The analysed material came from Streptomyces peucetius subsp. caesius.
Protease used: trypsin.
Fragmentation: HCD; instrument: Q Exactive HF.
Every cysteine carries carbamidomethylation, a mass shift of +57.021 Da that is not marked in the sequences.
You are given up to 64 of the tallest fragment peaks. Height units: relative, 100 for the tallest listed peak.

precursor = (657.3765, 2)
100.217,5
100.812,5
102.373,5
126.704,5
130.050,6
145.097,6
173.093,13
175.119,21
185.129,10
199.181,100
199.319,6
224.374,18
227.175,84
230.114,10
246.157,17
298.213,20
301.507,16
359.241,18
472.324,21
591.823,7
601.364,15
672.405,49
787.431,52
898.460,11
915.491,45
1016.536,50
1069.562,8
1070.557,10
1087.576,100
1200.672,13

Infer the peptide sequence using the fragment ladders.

Precursor m/z 657.3765 at 2+ works out to 1312.738 Da neutral mass.

The y series goes from the C-terminus, and its starting value is water plus a proton (19.018):
y1 175.119: +156.101 = R
y2 246.157: +71.038 = A
y3 359.241: +113.084 = L/I
y4 472.324: +113.083 = L/I
y5 601.364: +129.040 = E
y6 672.405: +71.041 = A
y7 787.431: +115.026 = D
y8 915.491: +128.060 = Q
y9 1016.536: +101.045 = T
y10 1087.576: +71.040 = A
End of the y ladder to MH+: 226.17 = tentatively L/I + L/I

b-ion series, N-terminus onward, starting at 1.007 (a proton):
b2 227.175: +226.168 = tentatively L/I + L/I
b3 298.213: +71.038 = A

The steps fix <gap 226.168>ATQDAELLAR, where a mass stands for residues that they leave open. Any L could be I.

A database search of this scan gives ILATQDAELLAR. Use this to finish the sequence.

- IL: calculated 226.168, observed 226.168
Whole peptide: calculated 1312.735 Da, measured 1312.738.

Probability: 0.99
Ion assignments: 145.097 is internal-AT-CO, 173.093 is internal-AT, 175.119 is y1, 185.129 is internal-LA, 199.181 is a2, 227.175 is b2, 230.114 is internal-TQ, 246.157 is y2, 298.213 is b3, 359.241 is y3, 472.324 is y4, 591.823 is y11-H2O²⁺, 601.364 is y5, 672.405 is y6, 787.431 is y7, 898.460 is y8-NH3, 915.491 is y8, 1016.536 is y9, 1069.562 is y10-H2O, 1070.557 is y10-NH3, 1087.576 is y10